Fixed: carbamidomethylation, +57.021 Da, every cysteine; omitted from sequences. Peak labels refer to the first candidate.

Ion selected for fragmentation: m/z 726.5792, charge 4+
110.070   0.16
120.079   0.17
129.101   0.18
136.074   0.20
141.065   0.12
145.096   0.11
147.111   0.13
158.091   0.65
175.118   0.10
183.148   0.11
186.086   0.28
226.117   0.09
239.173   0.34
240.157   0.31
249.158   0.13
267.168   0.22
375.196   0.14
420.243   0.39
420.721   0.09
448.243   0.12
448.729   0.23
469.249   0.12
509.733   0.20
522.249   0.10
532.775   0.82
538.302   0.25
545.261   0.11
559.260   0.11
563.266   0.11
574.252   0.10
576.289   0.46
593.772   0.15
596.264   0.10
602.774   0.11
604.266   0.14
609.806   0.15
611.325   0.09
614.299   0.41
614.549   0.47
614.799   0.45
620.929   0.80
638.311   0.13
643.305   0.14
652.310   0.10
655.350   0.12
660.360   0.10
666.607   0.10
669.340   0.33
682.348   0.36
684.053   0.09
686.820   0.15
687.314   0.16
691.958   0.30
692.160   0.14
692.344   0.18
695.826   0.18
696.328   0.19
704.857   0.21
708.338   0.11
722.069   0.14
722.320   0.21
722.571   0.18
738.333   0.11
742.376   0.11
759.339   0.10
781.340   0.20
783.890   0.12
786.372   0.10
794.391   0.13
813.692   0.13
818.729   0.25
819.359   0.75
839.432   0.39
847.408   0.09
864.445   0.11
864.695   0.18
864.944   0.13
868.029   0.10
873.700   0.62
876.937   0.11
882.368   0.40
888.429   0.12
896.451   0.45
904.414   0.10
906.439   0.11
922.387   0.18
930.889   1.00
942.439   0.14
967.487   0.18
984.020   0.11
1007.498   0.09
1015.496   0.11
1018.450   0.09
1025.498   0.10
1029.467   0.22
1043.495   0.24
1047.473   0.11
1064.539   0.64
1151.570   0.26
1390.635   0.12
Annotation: y1 (147.111), y4 (375.196), y6 (604.266), y9 (904.414), y10 (1018.450), y10++ (509.733), y11++ (574.252), y17++ (882.368), y18++ (930.889), y18+++ (620.929), y19+++ (666.607), y23+++ (819.359), y24+++ (873.700), b5 (692.344), y1-H2O (129.101), y18-NH3++ (922.387), b8-H2O (1025.498), b12-NH3++ (704.857), precursor-H2O++++ (722.069), precursor-NH3++++ (722.320), immonium H (110.070), immonium Y (136.074), precursor-NH3++++ isotope (722.571)
Peptide matches:
* RKYDEITHPPSTTDDENGDKNDNGGK - 0.90
Formula: C118H183N37O49
Measured neutral mass: 2902.288 Da
Stretches of unproven order: R1-K2, D4-E5, I6-T7, P10-D15, G18-K20, N21-D22, N23-G25

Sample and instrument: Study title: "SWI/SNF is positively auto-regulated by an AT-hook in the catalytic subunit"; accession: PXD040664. The sample material stems from Saccharomyces cerevisiae. FLAG-purified SWI/SNF with 29N59 nucleosomes and Gal4-VP16, BS3 crosslinked, TCA precipitated, reduced, alkylated, trypsin digested, C18 desalted, strong cation exchange fractionated; LTQ Orbitrap Elite; pLink and Nexus crosslink search. Experimental condition: material: purified SWI/SNF complex bound to nucleosomes; treatment: BS3 crosslinking; dose: 115 uM BS3; time: 2 h crosslinking. Protein cleavage by trypsin. How were the spectra acquired? On LTQ Orbitrap Elite, using HCD.